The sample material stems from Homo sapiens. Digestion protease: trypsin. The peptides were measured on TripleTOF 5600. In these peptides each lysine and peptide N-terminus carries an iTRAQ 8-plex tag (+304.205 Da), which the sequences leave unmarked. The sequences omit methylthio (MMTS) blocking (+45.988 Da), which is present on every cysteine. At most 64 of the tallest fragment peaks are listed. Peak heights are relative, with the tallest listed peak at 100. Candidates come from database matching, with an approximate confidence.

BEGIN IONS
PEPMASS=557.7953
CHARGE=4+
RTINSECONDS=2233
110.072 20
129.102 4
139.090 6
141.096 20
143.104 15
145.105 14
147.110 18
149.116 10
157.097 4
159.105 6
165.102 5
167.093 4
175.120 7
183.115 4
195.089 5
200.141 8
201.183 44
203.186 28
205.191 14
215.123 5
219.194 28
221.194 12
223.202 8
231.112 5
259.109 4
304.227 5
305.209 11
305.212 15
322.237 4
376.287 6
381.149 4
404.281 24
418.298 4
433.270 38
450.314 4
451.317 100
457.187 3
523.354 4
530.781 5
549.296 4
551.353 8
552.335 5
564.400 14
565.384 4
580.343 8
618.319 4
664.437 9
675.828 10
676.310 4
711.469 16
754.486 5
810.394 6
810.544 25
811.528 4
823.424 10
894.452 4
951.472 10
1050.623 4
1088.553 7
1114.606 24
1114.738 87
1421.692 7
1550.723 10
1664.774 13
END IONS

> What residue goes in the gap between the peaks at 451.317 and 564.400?
A difference of 113.083 is observed; it matches leucine or isoleucine (L/I), residue mass 113.084.

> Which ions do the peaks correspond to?
  451.317 y1
  433.270 b1
  110.072 immonium H
  305.212 tag ion
  564.400 y2
  1664.774 b12
  1550.723 b11
  675.828 b9²⁺
  823.424 b4
  951.472 b6
  580.343 b2
  1421.692 b10
  1088.553 b7
  552.335 a2
  894.452 b5
  618.319 b8²⁺
  457.187 GHFD internal

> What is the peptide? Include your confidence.
QFQDAGHFDAENIK [high]

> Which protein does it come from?
Spectrin alpha chain, non-erythrocytic 1 (SPTAN1, Q13813), residues 743 to 756.

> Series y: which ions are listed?
y1 and y2.